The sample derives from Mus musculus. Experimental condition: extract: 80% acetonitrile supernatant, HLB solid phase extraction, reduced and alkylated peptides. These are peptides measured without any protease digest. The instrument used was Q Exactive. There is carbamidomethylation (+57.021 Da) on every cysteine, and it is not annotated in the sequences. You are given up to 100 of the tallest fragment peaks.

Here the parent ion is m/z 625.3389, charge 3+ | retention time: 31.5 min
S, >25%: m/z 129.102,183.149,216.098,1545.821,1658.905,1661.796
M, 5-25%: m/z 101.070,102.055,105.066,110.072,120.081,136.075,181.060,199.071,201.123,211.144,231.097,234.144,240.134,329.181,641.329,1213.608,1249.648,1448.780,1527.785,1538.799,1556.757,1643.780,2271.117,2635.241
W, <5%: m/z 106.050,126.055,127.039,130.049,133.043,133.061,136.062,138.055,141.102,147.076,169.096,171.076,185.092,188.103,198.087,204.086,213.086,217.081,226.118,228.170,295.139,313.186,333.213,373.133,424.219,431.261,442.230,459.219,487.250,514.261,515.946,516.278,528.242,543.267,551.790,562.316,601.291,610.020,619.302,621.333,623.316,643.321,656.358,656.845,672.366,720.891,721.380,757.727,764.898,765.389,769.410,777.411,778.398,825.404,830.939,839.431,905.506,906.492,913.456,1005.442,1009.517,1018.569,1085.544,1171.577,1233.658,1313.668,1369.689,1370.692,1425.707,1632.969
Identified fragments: y1 106.05; y2 234.14; y3 333.21; y5 562.32; y7 777.41; y8 905.51; y13 1448.78; y14 1545.82; y14^3 515.95; y15 1658.91; b2 216.10; b3 329.18; b6 641.33; b12^2 656.85; y6-18 672.37; y14-17^2 764.90; b2-18 198.09; b2-17 199.07; b6-18 623.32; a2 188.10; int PSQSQ 528.24; imm. Q 101.07
Best match: SQLPSQSQIKSQTQVKS - 99%
PTMs: none; Calculated mass: 1872.9905 Da; Intensity explained: 40%; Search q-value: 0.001; Residues whose order the peaks leave open: S1-Q2, S5-Q6, S7-I9, S11-Q12, T13-Q14